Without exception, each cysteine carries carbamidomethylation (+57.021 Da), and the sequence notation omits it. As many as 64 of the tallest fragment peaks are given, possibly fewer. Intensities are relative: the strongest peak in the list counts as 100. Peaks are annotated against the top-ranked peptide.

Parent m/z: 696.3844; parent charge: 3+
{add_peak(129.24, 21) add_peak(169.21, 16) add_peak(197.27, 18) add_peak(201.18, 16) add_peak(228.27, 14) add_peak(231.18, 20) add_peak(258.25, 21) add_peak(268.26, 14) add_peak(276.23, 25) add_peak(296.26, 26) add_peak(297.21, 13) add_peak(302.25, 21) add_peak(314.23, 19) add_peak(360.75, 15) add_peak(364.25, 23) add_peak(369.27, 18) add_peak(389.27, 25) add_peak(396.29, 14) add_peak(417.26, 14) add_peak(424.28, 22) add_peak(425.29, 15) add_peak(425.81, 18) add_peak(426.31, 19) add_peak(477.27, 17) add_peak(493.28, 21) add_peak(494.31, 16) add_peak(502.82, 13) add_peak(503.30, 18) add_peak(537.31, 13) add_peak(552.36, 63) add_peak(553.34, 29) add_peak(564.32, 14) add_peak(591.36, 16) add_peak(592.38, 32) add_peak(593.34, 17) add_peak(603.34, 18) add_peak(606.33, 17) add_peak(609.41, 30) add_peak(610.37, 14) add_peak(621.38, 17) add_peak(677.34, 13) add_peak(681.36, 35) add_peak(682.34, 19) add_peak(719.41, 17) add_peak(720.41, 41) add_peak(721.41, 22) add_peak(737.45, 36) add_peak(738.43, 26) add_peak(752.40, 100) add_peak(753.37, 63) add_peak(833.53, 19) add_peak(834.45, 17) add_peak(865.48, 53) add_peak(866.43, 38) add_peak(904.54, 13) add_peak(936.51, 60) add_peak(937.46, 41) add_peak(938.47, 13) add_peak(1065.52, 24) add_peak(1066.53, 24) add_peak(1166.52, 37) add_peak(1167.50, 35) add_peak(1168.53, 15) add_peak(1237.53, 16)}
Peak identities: y6 752.40 | y6 isotope 753.37 | y4 552.36 | y8 936.51 | y7 865.48 | y8 isotope 937.46 | b7-NH3 720.41 | y7 isotope 866.43 | y10 1166.52 | b7 737.45 | y5 681.36 | b6-NH3 592.38 | b6 609.41 | y4 isotope 553.34 | b3-H2O or b6-H2O++ 296.26 | y2 276.23 | y3 389.27 | y9 1065.52 | b7-NH3 isotope 721.41 | b5-NH3 493.28 | b3 314.23 | b8-NH3 833.53 | y5 isotope 682.34 | b8++ 425.81 | b7++ 369.27 | b7-H2O 719.41 | y11 1237.53 | b6-H2O 591.36 | b6 isotope 610.37 | b10-H2O++ 502.82
Ranking:
  QGKPVVQLATEAIAEYLEK, probability 0.99
Modifications: none | Formula: C94H155N23O30 | Matched intensity: 62% | Cleavages seen: 13 of 18 | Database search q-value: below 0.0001 | Species: Trichodesmium erythraeum | Precursor neutral mass: 2086.131 Da

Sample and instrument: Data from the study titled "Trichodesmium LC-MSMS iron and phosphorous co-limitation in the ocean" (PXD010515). Organism of origin: Trichodesmium erythraeum IMS101. The sample: strain: IMS101. Peptides were produced with trypsin as the protease. Data acquired on Orbitrap Fusion. Expect fragment mass errors of up to 0.5 m/z.